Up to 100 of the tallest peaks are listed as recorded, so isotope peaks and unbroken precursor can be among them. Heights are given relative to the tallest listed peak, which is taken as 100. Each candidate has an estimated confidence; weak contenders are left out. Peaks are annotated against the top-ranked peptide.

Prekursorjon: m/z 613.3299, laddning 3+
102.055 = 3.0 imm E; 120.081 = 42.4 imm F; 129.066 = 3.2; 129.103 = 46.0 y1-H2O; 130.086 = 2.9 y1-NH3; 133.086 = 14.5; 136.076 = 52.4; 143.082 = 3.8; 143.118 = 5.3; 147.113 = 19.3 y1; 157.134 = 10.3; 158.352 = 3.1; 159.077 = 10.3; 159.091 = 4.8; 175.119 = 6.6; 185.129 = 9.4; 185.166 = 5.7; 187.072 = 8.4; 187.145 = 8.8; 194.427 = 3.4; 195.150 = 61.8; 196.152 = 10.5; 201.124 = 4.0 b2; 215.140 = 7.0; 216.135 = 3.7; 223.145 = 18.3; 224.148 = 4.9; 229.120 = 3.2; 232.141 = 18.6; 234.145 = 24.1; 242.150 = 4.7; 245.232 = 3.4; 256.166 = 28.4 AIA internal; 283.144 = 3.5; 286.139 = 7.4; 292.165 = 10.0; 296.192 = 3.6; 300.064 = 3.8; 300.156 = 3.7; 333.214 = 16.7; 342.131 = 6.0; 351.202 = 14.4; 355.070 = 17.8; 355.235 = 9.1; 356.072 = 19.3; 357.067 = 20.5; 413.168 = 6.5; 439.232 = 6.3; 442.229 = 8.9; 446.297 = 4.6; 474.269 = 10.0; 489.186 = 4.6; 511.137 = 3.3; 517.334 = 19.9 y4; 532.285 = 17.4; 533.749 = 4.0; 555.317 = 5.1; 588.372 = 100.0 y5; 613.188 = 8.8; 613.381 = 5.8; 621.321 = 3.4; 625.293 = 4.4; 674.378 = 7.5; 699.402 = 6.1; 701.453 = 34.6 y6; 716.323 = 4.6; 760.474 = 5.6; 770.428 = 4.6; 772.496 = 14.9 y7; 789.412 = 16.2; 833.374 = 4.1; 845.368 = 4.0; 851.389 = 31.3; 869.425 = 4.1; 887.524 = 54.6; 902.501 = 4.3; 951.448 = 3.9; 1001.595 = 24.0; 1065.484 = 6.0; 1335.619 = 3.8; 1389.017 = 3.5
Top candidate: TVSFTGMIDNAIAKLEK (0.90)
Molecular formula: C81H136N20O26S; Calculated mass: 1836.9655 Da; Mass error: +1.3 ppm; Explained intensity: 30%; Measured neutral mass: 1836.968 Da
Further peaks fit a co-eluting peptide: YKFPEDAVDAIAALVSK (3+, m/z 613.00): y2 (234.145) | b2 (292.165) | y3 (333.214) | b3 (439.232) | y4 (446.297) | b7 (851.389) | y9 (887.524) | b9 (1065.484)

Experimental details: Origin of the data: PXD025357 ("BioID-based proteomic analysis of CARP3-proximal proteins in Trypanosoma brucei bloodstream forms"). The sample originates from Trypanosoma brucei. Cleaved with trypsin. Recorded on Q Exactive. Note that fragments of known charge are reported as if singly charged.